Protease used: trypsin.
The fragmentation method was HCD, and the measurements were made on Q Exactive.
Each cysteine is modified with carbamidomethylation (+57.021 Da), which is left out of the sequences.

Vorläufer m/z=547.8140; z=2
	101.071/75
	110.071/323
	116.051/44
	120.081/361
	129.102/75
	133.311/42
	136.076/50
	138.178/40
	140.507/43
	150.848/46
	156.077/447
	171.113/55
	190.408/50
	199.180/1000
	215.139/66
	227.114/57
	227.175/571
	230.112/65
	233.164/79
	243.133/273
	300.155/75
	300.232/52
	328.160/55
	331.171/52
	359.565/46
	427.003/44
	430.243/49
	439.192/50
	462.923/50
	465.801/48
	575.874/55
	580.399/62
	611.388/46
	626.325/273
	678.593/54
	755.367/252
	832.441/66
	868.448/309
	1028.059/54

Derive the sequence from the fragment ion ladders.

The precursor has m/z 547.8140 and charge 2+, which gives a neutral mass of 1093.613 Da.

y series, C-terminal end first, starting from the mass of water plus a proton (19.018):
y1 156.077: +137.059 = H
y2 227.114: +71.037 = A
y3 328.160: +101.046 = T
y ion 626.325: +298.165 = residues left unassigned
y ion 755.367: +129.042 = E
y ion 868.448: +113.081 = L/I
From the final y ion to the full peptide (MH+): 226.17 = tentatively L/I + L/I

The steps fix <gap 226.17>LE<gap 298.165>TAH, where a mass stands for residues that they leave open. I and L are not distinguished.

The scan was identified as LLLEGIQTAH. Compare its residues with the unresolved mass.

226.17 Da is LL, whose residues add up to 226.168.
298.165 Da is GIQ, whose residues add up to 298.164.
Peptide mass: 1093.613 Da (calculated).

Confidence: near certain, 99%
Assigned peaks:
| m/z | ion |
|---|---|
| 156.077 | y1 |
| 227.114 | y2 |
| 328.160 | y3 |
| 626.325 | y6 |
| 755.367 | y7 |
| 868.448 | y8 |
| 227.175 | b2 |
| 439.192 | y4-NH3 |
| 199.180 | a2 |
| 171.113 | int. GI |
| 215.139 | int. LE-CO |
| 230.112 | int. QT |
| 243.133 | int. LE |
| 300.155 | int. LEG |
| 101.071 | imm Q |
| 110.071 | imm H |